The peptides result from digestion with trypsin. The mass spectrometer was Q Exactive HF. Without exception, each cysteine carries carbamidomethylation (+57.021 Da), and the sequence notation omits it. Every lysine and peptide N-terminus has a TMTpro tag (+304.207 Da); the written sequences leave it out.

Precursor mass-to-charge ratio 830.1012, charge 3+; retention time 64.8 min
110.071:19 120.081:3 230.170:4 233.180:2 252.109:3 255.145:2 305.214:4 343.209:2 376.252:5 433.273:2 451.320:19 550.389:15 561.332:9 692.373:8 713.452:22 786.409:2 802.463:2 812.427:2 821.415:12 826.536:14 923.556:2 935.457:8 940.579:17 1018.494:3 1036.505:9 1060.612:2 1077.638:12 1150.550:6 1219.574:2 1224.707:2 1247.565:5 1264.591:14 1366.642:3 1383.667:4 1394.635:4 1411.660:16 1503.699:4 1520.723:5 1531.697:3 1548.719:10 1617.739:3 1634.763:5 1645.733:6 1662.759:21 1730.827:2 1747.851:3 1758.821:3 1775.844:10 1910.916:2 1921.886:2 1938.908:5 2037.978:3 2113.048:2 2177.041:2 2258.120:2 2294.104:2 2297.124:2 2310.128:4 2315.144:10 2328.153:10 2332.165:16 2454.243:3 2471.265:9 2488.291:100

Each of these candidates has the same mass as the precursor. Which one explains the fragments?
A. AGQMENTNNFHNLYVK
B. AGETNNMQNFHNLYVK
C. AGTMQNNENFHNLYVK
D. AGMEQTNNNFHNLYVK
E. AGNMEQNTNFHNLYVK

Option A, AGQMENTNNFHNLYVK.

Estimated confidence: almost certain
Assigned peaks:
451.320,y1 +K
550.389,y2 +V
713.452,y3 +Y
826.536,y4 +L
940.579,y5 +N
1077.638,y6 +H
1224.707,y7 +F
2113.048,y15
376.252,b1 +A
433.273,b2 +G
561.332,b3 +Q
692.373,b4 +M
821.415,b5 +E
935.457,b6 +N
1036.505,b7 +T
1150.550,b8 +N
1264.591,b9 +N
1411.660,b10 +F
1548.719,b11 +H
1662.759,b12 +N
1775.844,b13 +L
1938.908,b14 +Y
2037.978,b15 +V
923.556,y5-NH3
1060.612,y6-NH3
1018.494,b7-H2O
1247.565,b9-NH3
1394.635,b10-NH3
1531.697,b11-NH3
1645.733,b12-NH3
1758.821,b13-NH3
1921.886,b14-NH3
1383.667,a10
1520.723,a11
1634.763,a12
1747.851,a13
1910.916,a14
2488.291,parent
252.109,internal-HN
110.071,immonium H
120.081,immonium F
305.214,cleaved tag